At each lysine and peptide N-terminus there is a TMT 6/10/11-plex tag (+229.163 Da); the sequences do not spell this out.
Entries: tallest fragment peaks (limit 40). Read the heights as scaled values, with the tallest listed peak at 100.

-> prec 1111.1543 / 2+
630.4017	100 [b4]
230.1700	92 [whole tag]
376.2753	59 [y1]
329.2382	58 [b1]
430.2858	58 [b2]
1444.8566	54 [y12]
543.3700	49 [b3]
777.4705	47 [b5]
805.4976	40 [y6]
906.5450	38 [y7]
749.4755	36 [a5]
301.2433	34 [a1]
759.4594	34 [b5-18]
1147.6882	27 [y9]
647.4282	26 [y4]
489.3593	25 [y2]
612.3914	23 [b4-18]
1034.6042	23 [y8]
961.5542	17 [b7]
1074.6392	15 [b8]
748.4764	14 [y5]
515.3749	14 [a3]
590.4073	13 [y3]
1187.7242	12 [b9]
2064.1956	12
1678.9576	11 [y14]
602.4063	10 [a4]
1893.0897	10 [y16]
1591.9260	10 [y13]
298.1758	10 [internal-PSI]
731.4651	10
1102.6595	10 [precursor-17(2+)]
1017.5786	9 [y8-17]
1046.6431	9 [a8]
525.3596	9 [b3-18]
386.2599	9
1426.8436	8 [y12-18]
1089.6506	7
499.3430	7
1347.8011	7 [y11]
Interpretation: VTLSFPSILQTGTGTLK
Certainty: secure, 99%
Runners-up: none found
Modified residues: only the fixed ones
Chemical formula: C96[13C]8H175N21[15N]2O29
Precursor mass error: -8.8 ppm
From protein: Aminopeptidase (NPEPPS, A0A5F5PJE0)
Observed mass: 2220.294 Da
Residues whose order the peaks leave open: none

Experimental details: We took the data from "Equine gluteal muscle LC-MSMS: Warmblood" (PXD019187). The analysed material came from Equus caballus. Recorded for this sample: strain: Warmblood; material: gluteus medius muscle; mixed groups: myofibrillar myopathy and control horses in one TMT10 set; extract: RIPA buffer protein extract, tryptic peptides. The proteins underwent trypsin digestion. The measurements were made on Q Exactive HF.